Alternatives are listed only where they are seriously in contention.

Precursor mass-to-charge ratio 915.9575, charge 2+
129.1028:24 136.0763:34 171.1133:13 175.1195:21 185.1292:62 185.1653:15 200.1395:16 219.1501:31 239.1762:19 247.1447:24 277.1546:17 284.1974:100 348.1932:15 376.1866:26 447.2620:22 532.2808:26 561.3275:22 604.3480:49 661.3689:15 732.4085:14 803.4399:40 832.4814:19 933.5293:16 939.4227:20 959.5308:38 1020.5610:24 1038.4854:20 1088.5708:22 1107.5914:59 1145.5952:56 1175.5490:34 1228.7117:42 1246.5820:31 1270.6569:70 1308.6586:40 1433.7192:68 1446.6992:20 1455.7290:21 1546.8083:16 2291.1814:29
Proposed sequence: FVEFYGEGVAATSLANR, secure
Modified residues: none
Elemental formula: C83H123N21O26
Precursor mass error: +3.1 ppm
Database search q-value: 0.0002
From protein: Aconitate hydratase (acnA, A0ABY3YWV9)
Location: 275-291
Organism: Streptomyces rimosus
Peak identities:
- y1 +R, 175.1195
- y6, 661.3689
- y7 +A, 732.4085
- y8 +A, 803.4399
- y10 +GV, 959.5308
- y11 +E, 1088.5708
- y12 +G, 1145.5952
- y13 +Y, 1308.6586
- y14 +F, 1455.7290
- b2 +FV, 247.1447
- b3 +E, 376.1866
- a2, 219.1501
- a3, 348.1932
- imm(Y), 136.0763

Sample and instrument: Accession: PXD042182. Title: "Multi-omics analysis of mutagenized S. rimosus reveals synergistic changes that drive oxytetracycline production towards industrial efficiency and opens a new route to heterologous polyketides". Sample from Streptomyces rimosus subsp. rimosus. Glass-bead lysis in ammonium bicarbonate, trifluoroethanol, DTT/iodoacetamide, trypsin digestion, SepPak cleanup; nanoLC C18 67 min gradient on Q Exactive Plus, data-dependent top 10 HCD; MaxQuant label-free quantification. Recorded for this sample: material: cells. The protease here was trypsin. The software merged each recognised isotope cluster into one peak at charge 1.